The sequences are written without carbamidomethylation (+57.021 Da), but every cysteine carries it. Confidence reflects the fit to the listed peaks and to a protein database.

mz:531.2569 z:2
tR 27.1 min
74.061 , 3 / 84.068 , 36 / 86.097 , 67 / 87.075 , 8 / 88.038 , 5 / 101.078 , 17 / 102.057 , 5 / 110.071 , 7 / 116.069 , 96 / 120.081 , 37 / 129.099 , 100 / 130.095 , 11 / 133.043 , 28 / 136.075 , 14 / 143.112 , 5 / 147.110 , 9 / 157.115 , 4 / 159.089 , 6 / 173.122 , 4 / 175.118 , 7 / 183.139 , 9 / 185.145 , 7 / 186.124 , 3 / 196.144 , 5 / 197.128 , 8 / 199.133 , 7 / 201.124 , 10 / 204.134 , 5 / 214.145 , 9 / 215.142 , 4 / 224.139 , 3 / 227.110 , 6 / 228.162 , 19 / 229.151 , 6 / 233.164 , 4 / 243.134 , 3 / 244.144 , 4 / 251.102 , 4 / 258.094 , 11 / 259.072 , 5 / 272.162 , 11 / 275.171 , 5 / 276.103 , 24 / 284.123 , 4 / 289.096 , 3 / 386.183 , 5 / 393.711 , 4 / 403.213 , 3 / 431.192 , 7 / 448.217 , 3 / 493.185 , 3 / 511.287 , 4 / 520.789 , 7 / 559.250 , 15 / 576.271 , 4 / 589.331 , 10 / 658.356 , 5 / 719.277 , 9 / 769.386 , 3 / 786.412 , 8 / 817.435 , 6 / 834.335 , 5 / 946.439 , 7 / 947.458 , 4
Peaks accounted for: 116.069 y1, 120.081 imm F, 133.043 imm C(cam), 276.103 y2, 284.123 int PEG, 393.711 b7++, 431.192 int PEGF, 493.185 int GFQC, 511.287 b5, 559.250 int PEGFQ, 658.356 b6, 719.277 y6-H2O, 769.386 b7-NH3, 786.412 b7, 834.335 y7, 946.439 b8
Ranked matches:
1) KVPEGFQCP | very high, 99%
Modified residues: only the fixed ones | Chemical formula: C47H72N12O14S | Precursor error: -1.8 ppm | Bonds covered: 5 of 8 | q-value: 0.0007 | Observed mass: 1060.499 Da | Order taken from the database: K1-V2, P3-G5

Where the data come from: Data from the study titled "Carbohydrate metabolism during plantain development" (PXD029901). Sample organism: Musa AAB Group. Fruit pulp proteomes of two plantain banana cultivars were followed from bunch emergence to maturity to study starch and sugar synthesis and breakdown. Five plants per cultivar were sampled repeatedly, one fruit per plant, at successive weeks after bunch emergence (6 to 12 weeks analysed by proteomics), combined with metabolite quantification and flux modelling. Conditions of this sample: material: fruit pulp; extract: phenol extraction, ammonium acetate precipitation, tryptic digest. The protease used was trypsin. These spectra were measured on Q Exactive.